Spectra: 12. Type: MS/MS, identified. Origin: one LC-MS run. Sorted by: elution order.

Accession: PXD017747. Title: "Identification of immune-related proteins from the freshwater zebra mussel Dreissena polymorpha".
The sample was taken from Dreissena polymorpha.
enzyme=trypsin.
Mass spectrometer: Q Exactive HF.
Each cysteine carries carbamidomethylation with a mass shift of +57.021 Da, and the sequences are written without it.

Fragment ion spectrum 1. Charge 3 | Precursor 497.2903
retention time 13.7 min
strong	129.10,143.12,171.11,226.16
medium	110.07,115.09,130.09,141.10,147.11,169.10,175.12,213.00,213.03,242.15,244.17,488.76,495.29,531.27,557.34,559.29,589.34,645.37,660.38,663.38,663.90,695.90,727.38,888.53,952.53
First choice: VAAAPKPKPAPAM(ox)PK
Reliability: very high
Intensity explained: 87%
Matched peaks: 147.11: y1+ +K; 244.17: y2+ +P; 559.29: y5+ +PAM(ox); 727.38: y7+ +PA; 952.53: y9+ +PK; 589.34: y11++ +PK; 660.38: y13++ +AA; 695.90: y14++ +A; 171.11: b2+ +VA; 242.15: b3+ +A; 129.10: y1-H2O+; 130.09: y1-NH3+; 226.16: y2-H2O+; 495.29: y5-CH4SO+; 663.38: y7-CH4SO+; 888.53: y9-CH4SO+; 557.34: y11-CH4SO++; 663.90: y14-CH4SO++; 143.12: a2+; 141.10: int(AP-CO); 169.10: int(AP)

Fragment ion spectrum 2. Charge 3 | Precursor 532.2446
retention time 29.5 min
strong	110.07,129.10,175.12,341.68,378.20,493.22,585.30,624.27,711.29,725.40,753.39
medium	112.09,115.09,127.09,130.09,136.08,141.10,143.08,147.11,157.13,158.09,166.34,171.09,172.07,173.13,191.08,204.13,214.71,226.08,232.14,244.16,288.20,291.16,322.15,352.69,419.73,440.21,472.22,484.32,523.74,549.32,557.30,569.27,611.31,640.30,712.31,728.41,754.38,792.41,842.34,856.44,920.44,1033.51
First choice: LGREEPAMSMDSSGK
Reliability: very high
Intensity explained: 53%
Matched peaks: 147.11: y1+ +K; 204.13: y2+ +G; 291.16: y3+ +S; 378.20: y4+ +S; 493.22: y5+ +D; 624.27: y6+ +M; 711.29: y7+ +S; 842.34: y8+ +M; 585.30: b5+; 341.68: b6++ +P; 753.39: b7+ +A; 129.10: y1-H2O+; 130.09: y1-NH3+; 557.30: a5+; 725.40: a7+; 112.09: imm R-NH3

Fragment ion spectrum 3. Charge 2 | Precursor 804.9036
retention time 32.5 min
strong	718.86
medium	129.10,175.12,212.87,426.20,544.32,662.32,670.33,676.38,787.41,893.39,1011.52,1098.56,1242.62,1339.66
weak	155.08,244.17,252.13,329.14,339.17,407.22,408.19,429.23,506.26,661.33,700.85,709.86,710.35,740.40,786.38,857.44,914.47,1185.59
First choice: ATPPGSSPGPTDQQRI
Reliability: very high
Intensity explained: 72%
Matched peaks: 544.32: y4+; 857.44: y7+ +PTD; 914.47: y8+ +G; 1011.52: y9+ +P; 1098.56: y10+ +S; 1185.59: y11+ +S; 1242.62: y12+ +G; 1339.66: y13+ +P; 670.33: y13++; 718.86: y14++ +P; 661.33: y13-H2O++; 709.86: y14-H2O++; 710.35: y14-NH3++; 155.08: b2-H2O+; 252.13: b3-H2O+; 329.14: int(PGSS); 339.17: int(PPGS); 426.20: int(PPGSS)

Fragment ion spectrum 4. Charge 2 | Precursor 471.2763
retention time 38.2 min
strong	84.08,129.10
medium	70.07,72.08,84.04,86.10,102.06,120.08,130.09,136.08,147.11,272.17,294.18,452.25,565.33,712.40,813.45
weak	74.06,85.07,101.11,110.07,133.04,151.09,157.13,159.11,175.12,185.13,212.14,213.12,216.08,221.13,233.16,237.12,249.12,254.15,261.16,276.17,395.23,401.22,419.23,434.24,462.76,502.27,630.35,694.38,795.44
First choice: KTFLGTFK
Reliability: very high
Intensity explained: 80%
Matched peaks: 147.11: y1+ +K; 294.18: y2+ +F; 395.23: y3+ +T; 452.25: y4+ +G; 565.33: y5+ +L; 712.40: y6+ +F; 813.45: y7+ +T; 795.44: b7+; 129.10: y1-H2O+; 130.09: y1-NH3+; 276.17: y2-H2O+; 434.24: y4-H2O+; 212.14: b2-H2O+; 213.12: b2-NH3+; 101.11: a1+; 462.76: precursor-NH3++; 419.23: int(TFLG); 74.06: imm T; 84.08: imm K-NH3; 86.10: imm L/I; 120.08: imm F

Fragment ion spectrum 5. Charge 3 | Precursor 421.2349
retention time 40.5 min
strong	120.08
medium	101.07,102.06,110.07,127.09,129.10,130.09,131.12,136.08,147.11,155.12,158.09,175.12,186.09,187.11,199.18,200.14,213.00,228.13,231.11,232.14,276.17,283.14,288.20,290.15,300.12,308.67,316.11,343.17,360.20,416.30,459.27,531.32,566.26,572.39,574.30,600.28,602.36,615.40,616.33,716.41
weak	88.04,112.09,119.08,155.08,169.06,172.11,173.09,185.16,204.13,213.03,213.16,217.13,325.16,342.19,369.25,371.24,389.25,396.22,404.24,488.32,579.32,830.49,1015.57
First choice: FKLVAEDVQGR
Reliability: very high
Intensity explained: 44%
Matched peaks: 175.12: y1+ +R; 232.14: y2+ +G; 360.20: y3+ +Q; 459.27: y4+ +V; 574.30: y5+ +D; 276.17: b2+ +FK; 389.25: b3+ +L; 488.32: b4+ +V; 158.09: y1-NH3+; 342.19: y3-H2O+; 343.17: y3-NH3+; 371.24: b3-H2O+; 316.11: int(AED); 88.04: imm D; 101.07: imm Q; 102.06: imm E; 112.09: imm R-NH3; 120.08: imm F

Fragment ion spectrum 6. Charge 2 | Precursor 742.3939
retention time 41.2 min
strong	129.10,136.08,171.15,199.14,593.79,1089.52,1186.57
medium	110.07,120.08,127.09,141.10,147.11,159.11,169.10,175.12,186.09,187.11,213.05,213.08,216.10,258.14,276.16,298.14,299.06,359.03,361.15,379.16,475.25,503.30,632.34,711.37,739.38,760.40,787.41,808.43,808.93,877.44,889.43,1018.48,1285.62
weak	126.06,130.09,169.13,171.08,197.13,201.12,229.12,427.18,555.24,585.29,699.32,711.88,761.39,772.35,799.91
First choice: VVVPAEEQENITR
Reliability: very high
Intensity explained: 60%
Matched peaks: 175.12: y1+ +R; 276.16: y2+ +T; 503.30: y4+ +NI; 632.34: y5+ +E; 760.40: y6+ +Q; 889.43: y7+ +E; 1018.48: y8+ +E; 1089.52: y9+ +A; 1186.57: y10+ +P; 593.79: y10++; 1285.62: y11+ +V; 199.14: b2+ +VV; 171.15: a2+; 141.10: int(PA-CO); 169.10: int(PA); 169.13: int(VP-CO); 197.13: int(VP); 298.14: int(PAE); 427.18: int(PAEE); 555.24: int(PAEEQ)

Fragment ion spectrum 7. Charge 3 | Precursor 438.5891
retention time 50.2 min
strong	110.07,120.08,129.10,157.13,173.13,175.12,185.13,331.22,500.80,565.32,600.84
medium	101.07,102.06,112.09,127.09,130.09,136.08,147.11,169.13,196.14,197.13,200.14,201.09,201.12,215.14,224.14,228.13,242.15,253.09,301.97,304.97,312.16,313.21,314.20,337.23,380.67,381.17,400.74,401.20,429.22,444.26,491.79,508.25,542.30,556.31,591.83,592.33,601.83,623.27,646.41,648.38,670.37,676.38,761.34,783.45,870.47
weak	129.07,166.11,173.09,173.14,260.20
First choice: LAELSLQIDRR
Reliability: very high
Intensity explained: 65%
Matched peaks: 175.12: y1+ +R; 331.22: y2+ +R; 166.11: y2++; 400.74: y6++; 444.26: y7++ +S; 500.80: y8++ +L; 565.32: y9++ +E; 600.84: y10++ +A; 185.13: b2+ +LA; 313.21: y2-H2O+; 314.20: y2-NH3+; 429.22: y3-NH3+; 542.30: y4-NH3+; 670.37: y5-NH3+; 783.45: y6-NH3+; 870.47: y7-NH3+; 491.79: y8-H2O++; 556.31: y9-H2O++; 591.83: y10-H2O++; 592.33: y10-NH3++; 157.13: a2+; 173.09: int(AE-CO); 173.13: int(LS-CO); 201.09: int(AE); 201.12: int(LS); 242.15: int(LQ); 401.20: int(AELS); 101.07: imm Q; 102.06: imm E; 112.09: imm R-NH3

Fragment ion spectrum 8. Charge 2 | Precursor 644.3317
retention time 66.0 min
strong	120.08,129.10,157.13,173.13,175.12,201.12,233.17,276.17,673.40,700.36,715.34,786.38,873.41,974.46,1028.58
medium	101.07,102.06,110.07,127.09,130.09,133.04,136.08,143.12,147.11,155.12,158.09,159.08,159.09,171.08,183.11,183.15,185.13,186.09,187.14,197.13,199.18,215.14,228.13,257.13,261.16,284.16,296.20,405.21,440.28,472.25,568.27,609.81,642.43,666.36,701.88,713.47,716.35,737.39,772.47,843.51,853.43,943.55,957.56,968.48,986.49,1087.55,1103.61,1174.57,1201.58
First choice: LSLTSAFYETR
Reliability: very high
Intensity explained: 50%
Matched peaks: 175.12: y1+ +R; 276.17: y2+ +T; 405.21: y3+ +E; 568.27: y4+ +Y; 715.34: y5+ +F; 786.38: y6+ +A; 873.41: y7+ +S; 974.46: y8+ +T; 1087.55: y9+ +L; 1174.57: y10+ +S; 201.12: b2+ +LS; 158.09: y1-NH3+; 183.11: b2-H2O+; 296.20: b3-H2O+; 173.13: a2+; 159.08: int(SA); 187.14: int(LT-CO); 197.13: int(LT-H2O); 215.14: int(LT); 102.06: imm E; 120.08: imm F; 136.08: imm Y

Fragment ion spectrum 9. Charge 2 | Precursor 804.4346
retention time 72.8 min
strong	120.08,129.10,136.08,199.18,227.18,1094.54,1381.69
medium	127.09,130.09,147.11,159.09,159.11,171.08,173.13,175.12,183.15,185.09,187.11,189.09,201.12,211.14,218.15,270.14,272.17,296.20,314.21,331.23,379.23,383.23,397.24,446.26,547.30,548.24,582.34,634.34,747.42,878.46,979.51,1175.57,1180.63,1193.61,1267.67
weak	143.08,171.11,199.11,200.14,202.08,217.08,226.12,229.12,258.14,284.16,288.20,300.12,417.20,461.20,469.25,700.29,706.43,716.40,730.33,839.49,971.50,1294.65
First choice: LISTVDTMLSTDIAK
Reliability: very high
Intensity explained: 62%
Matched peaks: 147.11: y1+ +K; 218.15: y2+ +A; 331.23: y3+ +I; 446.26: y4+ +D; 634.34: y6+ +ST; 747.42: y7+ +L; 878.46: y8+ +M; 979.51: y9+ +T; 1094.54: y10+ +D; 1193.61: y11+ +V; 1294.65: y12+ +T; 1381.69: y13+ +S; 227.18: b2+ +LI; 314.21: b3+ +S; 129.10: y1-H2O+; 130.09: y1-NH3+; 200.14: y2-H2O+; 201.12: y2-NH3+; 296.20: b3-H2O+; 397.24: b4-H2O+; 199.18: a2+; 171.08: int(ST-H2O); 189.09: int(ST); 217.08: int(DT); 229.12: int(DI); 417.20: int(TVDT); 461.20: int(DTML)

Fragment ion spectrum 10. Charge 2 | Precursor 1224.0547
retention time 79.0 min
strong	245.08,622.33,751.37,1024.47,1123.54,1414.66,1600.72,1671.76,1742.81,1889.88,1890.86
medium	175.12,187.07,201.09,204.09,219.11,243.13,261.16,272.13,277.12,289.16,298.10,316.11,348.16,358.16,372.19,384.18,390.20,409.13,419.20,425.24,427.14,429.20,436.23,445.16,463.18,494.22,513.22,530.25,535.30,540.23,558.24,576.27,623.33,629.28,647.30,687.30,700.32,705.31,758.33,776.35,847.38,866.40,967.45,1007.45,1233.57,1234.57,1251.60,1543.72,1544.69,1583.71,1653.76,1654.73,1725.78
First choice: EADELFAAGEYQVGTDESVFNR
Reliability: very high
Intensity explained: 87%
Matched peaks: 175.12: y1+ +R; 289.16: y2+ +N; 436.23: y3+ +F; 535.30: y4+ +V; 622.33: y5+ +S; 751.37: y6+ +E; 866.40: y7+ +D; 967.45: y8+ +T; 1024.47: y9+ +G; 1123.54: y10+ +V; 1251.60: y11+ +Q; 1414.66: y12+ +Y; 1543.72: y13+ +E; 1600.72: y14+ +G; 1671.76: y15+ +A; 1742.81: y16+ +A; 1889.88: y17+ +F; 201.09: b2+ +EA; 316.11: b3+ +D; 445.16: b4+ +E; 558.24: b5+ +L; 705.31: b6+ +F; 776.35: b7+ +A; 847.38: b8+ +A; 1007.45: y9-NH3+; 1233.57: y11-H2O+; 1234.57: y11-NH3+; 1583.71: y14-NH3+; 1653.76: y15-H2O+; 1654.73: y15-NH3+; 1725.78: y16-NH3+; 298.10: b3-H2O+; 427.14: b4-H2O+; 540.23: b5-H2O+; 687.30: b6-H2O+; 758.33: b7-H2O+; 530.25: a5+; 187.07: int(AD); 219.11: int(FA); 243.13: int(EL); 245.08: int(DE); 261.16: int(LF); 358.16: int(DEL); 372.19: int(ELF-H2O); 390.20: int(ELF); 429.20: int(ADEL)

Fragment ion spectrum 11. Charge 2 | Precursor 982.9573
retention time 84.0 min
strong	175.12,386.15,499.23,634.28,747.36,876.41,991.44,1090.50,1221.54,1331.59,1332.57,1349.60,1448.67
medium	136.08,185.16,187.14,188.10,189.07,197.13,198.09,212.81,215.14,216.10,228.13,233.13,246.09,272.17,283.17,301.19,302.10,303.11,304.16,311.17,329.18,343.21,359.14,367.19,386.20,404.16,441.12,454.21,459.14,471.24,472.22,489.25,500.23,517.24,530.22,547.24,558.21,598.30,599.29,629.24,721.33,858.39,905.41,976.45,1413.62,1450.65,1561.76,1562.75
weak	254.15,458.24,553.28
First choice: GMNTLVQMVDELSNEER
Reliability: very high
Intensity explained: 78%
Matched peaks: 175.12: y1+ +R; 304.16: y2+ +E; 547.24: y4+ +NE; 634.28: y5+ +S; 747.36: y6+ +L; 876.41: y7+ +E; 991.44: y8+ +D; 1090.50: y9+ +V; 1221.54: y10+ +M; 1349.60: y11+ +Q; 1448.67: y12+ +V; 1561.76: y13+ +L; 189.07: b2+ +GM; 303.11: b3+ +N; 404.16: b4+ +T; 517.24: b5+ +L; 530.22: y4-NH3+; 1331.59: y11-H2O+; 1332.57: y11-NH3+; 386.15: b4-H2O+; 499.23: b5-H2O+; 598.30: b6-H2O+; 599.29: b6-NH3+; 858.39: b8-NH3+; 489.25: a5+; 187.14: int(TL-CO); 188.10: int(NT-CO); 197.13: int(TL-H2O); 198.09: int(NT-H2O); 215.14: int(TL); 216.10: int(NT); 228.13: int(VQ); 246.09: int(MN); 311.17: int(NTL-H2O); 329.18: int(NTL)

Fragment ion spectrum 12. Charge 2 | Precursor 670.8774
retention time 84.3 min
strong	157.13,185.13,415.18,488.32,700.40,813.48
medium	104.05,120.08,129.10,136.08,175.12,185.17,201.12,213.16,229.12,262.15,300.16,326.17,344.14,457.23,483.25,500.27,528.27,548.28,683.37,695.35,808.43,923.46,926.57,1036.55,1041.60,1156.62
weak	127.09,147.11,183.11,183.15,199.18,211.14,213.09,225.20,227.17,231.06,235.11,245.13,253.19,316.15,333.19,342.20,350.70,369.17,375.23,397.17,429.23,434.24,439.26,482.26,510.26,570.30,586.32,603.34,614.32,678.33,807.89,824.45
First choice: ALDDILPDLLSR
Reliability: very high
Intensity explained: 77%
Matched peaks: 175.12: y1+ +R; 262.15: y2+ +S; 375.23: y3+ +L; 488.32: y4+ +L; 603.34: y5+ +D; 700.40: y6+ +P; 350.70: y6++; 813.48: y7+ +L; 926.57: y8+ +I; 1041.60: y9+ +D; 1156.62: y10+ +D; 185.13: b2+ +AL; 300.16: b3+ +D; 415.18: b4+ +D; 528.27: b5+ +I; 245.13: y2-NH3+; 586.32: y5-NH3+; 683.37: y6-NH3+; 570.30: y10-NH3++; 397.17: b4-H2O+; 510.26: b5-H2O+; 157.13: a2+; 500.27: a5+; 183.11: int(LS-H2O); 183.15: int(LP-CO); 199.18: int(IL-CO); 201.12: int(LS); 211.14: int(LP); 213.09: int(PD); 227.17: int(IL); 229.12: int(LD); 231.06: int(DD); 326.17: int(LPD); 342.20: int(DIL); 344.14: int(LDD); 429.23: int(DLLS); 457.23: int(LDDI)